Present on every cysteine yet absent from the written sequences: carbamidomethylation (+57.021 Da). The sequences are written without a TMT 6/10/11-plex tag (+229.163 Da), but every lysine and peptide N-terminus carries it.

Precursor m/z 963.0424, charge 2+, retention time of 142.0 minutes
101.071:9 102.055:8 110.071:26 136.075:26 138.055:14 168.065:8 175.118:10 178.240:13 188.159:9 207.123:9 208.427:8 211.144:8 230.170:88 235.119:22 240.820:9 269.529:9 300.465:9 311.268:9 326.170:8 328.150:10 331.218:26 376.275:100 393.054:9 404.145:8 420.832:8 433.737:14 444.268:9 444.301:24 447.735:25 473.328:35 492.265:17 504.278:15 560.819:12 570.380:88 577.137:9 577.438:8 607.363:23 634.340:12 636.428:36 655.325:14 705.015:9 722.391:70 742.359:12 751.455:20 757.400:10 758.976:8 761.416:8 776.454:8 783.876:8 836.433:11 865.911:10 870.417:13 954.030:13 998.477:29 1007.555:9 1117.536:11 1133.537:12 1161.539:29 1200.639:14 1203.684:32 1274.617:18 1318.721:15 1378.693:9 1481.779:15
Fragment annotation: y1 at 376.275, y3 at 636.428, y4 at 751.455, y8 at 1203.684, y9 at 1318.721, y10 at 1481.779, b1 at 331.218, b2 at 444.301, b3 at 607.363, b4 at 722.391, b5 at 836.433, precursor-18^2+ at 954.030, int. PID at 326.170, Q immonium at 101.071, Y immonium at 136.075, whole tag at 230.170
Possible peptides: {"TLYN(+0.98)NQPIDFLK": 0.99}
Monoisotopic mass: 1924.0712 Da; Precursor mass error: -0.5 ppm; Matched intensity: 43%; Cleavages seen: 8 of 11; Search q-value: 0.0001; Protein match: Bleomycin hydrolase (BLMH, A0ABI8A9U7); Observed mass: 1924.070 Da

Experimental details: Taxon: Felis catus. Experimental condition: material: kidney cortex. Proteins were subjected to digestion with trypsin. Mass spectrometer: Orbitrap Fusion Lumos.